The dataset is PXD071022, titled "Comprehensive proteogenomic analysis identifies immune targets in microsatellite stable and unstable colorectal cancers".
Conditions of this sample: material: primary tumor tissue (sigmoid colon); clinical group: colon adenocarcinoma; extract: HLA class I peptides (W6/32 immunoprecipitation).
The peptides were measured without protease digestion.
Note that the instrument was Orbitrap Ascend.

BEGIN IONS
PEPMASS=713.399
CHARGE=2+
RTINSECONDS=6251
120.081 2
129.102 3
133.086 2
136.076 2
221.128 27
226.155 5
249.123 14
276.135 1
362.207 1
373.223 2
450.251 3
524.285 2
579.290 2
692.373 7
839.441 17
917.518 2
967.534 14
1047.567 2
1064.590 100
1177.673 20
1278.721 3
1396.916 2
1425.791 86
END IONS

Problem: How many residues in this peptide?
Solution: 11 residues in total.

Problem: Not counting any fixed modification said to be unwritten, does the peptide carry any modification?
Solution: No.

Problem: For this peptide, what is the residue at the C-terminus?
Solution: Phenylalanine, F.

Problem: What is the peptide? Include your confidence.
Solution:
  TFLPKFLERQF	99%

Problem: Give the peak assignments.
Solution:
  1064.590 y8
  1425.791 prec
  221.128 a2
  1177.673 y9
  839.441 y6
  249.123 b2
  967.534 y7
  692.373 y5
  226.155 internal PK
  450.251 y3
  1047.567 y8-NH3
  120.081 imm. F
  579.290 y4
  524.285 y8-NH3++
  373.223 internal PKF
  362.207 b3
  276.135 y2-H2O

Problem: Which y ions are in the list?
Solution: y3, y4, y5, y6, y7, y8 and y9.

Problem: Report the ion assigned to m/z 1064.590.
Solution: It is y8 at m/z 1064.590: the last 8 residues (PKFLERQF), charge 1+.